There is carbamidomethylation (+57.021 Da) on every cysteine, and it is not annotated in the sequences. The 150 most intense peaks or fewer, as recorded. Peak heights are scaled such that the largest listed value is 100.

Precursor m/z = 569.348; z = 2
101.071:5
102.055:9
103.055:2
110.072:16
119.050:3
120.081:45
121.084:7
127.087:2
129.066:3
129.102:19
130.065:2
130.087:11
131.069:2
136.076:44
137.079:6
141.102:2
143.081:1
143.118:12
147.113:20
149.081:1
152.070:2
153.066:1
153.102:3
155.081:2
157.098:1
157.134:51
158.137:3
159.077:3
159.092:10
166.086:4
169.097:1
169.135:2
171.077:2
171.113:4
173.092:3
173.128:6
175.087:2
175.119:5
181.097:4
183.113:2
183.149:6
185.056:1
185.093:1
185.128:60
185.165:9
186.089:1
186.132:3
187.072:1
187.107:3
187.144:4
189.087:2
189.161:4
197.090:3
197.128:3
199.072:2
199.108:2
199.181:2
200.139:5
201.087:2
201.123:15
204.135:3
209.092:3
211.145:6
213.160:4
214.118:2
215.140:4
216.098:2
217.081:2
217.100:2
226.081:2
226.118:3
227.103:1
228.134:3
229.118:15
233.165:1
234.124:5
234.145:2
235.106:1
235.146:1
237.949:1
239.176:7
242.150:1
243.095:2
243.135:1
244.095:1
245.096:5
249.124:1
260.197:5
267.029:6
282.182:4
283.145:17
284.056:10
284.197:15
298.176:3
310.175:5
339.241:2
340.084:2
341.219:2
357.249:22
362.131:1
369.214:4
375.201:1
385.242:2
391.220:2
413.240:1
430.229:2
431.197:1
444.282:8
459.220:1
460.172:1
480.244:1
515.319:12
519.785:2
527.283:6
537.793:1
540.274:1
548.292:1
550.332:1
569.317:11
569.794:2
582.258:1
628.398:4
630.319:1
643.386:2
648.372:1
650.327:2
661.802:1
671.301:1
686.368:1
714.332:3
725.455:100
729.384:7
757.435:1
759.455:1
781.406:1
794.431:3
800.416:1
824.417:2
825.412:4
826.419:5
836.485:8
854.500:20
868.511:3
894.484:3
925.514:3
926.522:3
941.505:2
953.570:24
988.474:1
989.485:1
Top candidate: ALVEPIASPLK
Confidence: secure, 99%
PTMs: none | Molecular formula: C53H92N12O15 | Calculated mass: 1136.6805 Da | Explained intensity: 53% | Bond coverage: 9 of 10 | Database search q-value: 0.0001 | Species: Danio rerio | Neutral mass: 1136.681 Da | Order not shown by the fragments: A1-L2
Annotation: 102.055 [Imm-E] | 129.102 [y1-H2O] | 130.087 [y1-NH3] | 147.113 [y1] | 157.098 [SP-CO internal] | 157.134 [a2] | 158.137 [a2 M+1] | 159.077 [AS internal] | 183.149 [PI-CO internal] | 185.093 [SP internal] | 185.128 [b2] | 185.165 [LV-CO internal] | 186.132 [b2 M+1] | 199.108 [EP-CO internal] | 201.123 [VE-CO internal] | 209.092 [EP-H2O internal] | 211.145 [PI internal] | 213.160 [LV internal] | 227.103 [EP internal] | 229.118 [VE internal] | 260.197 [y2] | 282.182 [PIA internal] | 284.197 [b3] | 298.176 [SPL internal] | 339.241 [y3-H2O] | 357.249 [y3] | 369.214 [PIAS internal] | 385.242 [a4] | 413.240 [b4] | 444.282 [y4] | 515.319 [y5] | 628.398 [y6] | 725.455 [y7] | 836.485 [y8-H2O] | 854.500 [y8] | 953.570 [y9]

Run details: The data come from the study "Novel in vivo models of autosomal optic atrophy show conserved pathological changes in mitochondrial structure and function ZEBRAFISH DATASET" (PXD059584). Sample from Danio rerio. Conditions of this sample: material: larval heads. Proteolysis was carried out with trypsin. The peptides were measured on Q Exactive. Where isotope peaks gave a fragment's charge, it was converted to its singly charged m/z.